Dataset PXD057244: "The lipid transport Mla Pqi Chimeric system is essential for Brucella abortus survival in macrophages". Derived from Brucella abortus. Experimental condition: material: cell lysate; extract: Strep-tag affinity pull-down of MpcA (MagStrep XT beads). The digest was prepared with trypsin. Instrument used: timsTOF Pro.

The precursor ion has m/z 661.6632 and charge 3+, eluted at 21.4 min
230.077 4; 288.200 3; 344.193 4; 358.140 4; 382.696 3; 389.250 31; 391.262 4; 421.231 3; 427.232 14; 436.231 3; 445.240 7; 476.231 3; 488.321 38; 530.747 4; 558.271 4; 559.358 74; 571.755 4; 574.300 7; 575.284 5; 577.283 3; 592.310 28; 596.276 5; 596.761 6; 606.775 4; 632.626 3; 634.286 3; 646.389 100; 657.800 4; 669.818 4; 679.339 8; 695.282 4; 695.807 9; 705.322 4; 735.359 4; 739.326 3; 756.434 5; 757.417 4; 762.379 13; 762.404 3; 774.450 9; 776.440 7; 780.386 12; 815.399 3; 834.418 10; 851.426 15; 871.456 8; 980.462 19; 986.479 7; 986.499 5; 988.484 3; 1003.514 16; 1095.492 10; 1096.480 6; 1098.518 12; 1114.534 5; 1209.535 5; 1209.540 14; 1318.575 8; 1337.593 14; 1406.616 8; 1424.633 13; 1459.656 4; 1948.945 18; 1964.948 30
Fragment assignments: 288.200 (y2+) | 389.250 (y3+) | 488.321 (y4+) | 559.358 (y5+) | 646.389 (y6+) | 774.450 (y7+) | 1003.514 (y9+) | 344.193 (b3+) | 445.240 (b4+) | 592.310 (b5+) | 679.339 (b6+) | 780.386 (b7+) | 851.426 (b8+) | 980.462 (b9+) | 1095.492 (b10+) | 1209.540 (b11+) | 1337.593 (b12+) | 1424.633 (b13+) | 756.434 (y7-H2O+) | 757.417 (y7-NH3+) | 871.456 (y8-NH3+) | 436.231 (y8-NH3++) | 986.499 (y9-NH3+) | 1114.534 (y10-H2O+) | 558.271 (y10-NH3++) | 427.232 (b4-H2O+) | 574.300 (b5-H2O+) | 575.284 (b5-NH3+) | 762.379 (b7-H2O+) | 596.276 (b11-H2O++) | 596.761 (b11-NH3++) | 1406.616 (b13-H2O+) | 739.326 (b14-H2O++) | 230.077 (int. DN)
What it could be:
* KSQTFSTAEDNQSAVTIR [confident, 99%]
Modified residues: none
Formula: C82H135N25O32
Precursor error: -1.4 ppm
Intensity explained: 74%
Backbone bonds with an ion: 14 of 17